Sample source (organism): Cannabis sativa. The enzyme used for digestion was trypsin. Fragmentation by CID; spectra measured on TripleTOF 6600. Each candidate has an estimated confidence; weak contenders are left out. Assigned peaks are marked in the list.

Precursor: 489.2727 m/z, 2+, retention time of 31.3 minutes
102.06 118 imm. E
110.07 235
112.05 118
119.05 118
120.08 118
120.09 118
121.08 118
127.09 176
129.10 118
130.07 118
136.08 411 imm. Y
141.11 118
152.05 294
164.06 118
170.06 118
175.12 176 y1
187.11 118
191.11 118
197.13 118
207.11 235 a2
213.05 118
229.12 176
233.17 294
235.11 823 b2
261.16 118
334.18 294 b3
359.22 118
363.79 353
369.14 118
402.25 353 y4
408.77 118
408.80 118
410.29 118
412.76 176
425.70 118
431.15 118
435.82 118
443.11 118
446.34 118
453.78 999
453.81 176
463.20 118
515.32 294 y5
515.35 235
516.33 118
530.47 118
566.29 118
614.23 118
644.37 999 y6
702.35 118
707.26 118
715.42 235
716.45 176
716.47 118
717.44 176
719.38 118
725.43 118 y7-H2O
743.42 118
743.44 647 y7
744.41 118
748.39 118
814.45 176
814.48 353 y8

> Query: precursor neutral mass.
976.531 Da, calculated as (m/z − 1.00728) × 2.

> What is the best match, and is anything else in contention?
  YAVELVAGR: 99%